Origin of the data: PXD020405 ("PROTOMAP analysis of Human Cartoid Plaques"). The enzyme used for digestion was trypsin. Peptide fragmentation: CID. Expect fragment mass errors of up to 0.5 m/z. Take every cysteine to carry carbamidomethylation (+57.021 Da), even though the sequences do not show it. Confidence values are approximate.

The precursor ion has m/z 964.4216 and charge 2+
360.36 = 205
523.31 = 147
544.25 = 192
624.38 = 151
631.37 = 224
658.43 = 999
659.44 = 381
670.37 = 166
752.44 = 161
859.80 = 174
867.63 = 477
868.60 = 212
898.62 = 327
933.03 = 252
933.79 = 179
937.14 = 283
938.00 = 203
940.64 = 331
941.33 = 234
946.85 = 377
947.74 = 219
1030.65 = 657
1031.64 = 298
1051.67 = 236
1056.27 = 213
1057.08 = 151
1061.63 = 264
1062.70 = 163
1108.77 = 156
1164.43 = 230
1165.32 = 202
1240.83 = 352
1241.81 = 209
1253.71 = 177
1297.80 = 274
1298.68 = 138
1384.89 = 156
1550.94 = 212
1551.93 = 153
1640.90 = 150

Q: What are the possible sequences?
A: [Gln->pyro-Glu]-QVM[Oxidation]ADSGPIYDQTYAGGR
Match confidence: very likely, 90%

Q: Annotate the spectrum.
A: y_4 at 360.36 | y_5 at 523.31 | b_5 at 544.25 | y_6 at 624.38 | b_6 at 631.37 | b_7-H2O at 670.37 | y_7 at 752.44 | y_16^2 at 859.80 | y_8 at 867.63 | y_8 M+1 at 868.60 | b_9 at 898.62 | y_9 at 1030.65 | y_9 M+1 at 1031.64 | b_10 at 1061.63 | b_10 M+1 at 1062.70 | y_11 at 1240.83 | y_11 M+1 at 1241.81 | y_12 at 1297.80 | y_12 M+1 at 1298.68 | y_13 at 1384.89

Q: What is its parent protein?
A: Thrombospondin-2 (THBS2, P35442), residues 1132 to 1149.

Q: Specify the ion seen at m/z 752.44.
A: The signal at m/z 752.44 corresponds to y_7, namely the last 7 residues (QTYAGGR), charge 1+.

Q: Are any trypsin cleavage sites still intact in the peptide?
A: There are none.

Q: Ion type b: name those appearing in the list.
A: b5, b6, b9 and b10.